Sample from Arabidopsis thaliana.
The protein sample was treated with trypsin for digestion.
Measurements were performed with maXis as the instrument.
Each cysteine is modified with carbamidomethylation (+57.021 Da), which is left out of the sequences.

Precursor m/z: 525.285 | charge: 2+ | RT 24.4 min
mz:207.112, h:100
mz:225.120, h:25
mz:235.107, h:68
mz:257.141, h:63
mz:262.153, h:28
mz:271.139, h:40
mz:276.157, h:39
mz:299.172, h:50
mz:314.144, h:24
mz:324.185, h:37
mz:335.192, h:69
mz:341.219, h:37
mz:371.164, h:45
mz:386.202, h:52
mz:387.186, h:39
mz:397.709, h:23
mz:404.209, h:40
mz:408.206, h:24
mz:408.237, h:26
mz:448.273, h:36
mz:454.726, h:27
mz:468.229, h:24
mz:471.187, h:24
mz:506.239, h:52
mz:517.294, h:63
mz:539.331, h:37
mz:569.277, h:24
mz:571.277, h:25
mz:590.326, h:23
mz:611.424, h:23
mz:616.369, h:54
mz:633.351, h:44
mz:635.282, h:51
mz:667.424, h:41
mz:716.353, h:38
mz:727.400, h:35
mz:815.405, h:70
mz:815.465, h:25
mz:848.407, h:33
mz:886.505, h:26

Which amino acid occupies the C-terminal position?
Lysine [K].

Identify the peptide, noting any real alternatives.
{"YAAQVLQEK": "99%"}

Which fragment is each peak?
207.112 a2; 235.107 b2; 271.139 int(AAQ); 276.157 y2; 299.172 int(AQV); 341.219 int(QVL); 386.202 y3-H2O; 387.186 y3-NH3; 404.209 y3; 408.237 y7^2; 517.294 y4; 616.369 y5; 727.400 y6-NH3; 815.465 y7; 886.505 y8

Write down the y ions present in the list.
y2, y3, y4, y5, y7 and y8.

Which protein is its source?
Rab-GAP TBC domain-containing protein (AXX17_At3g49570, A0A178V6P5), residues 703 to 711 (other genes whose proteins hold it: 6).

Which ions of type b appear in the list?
b2.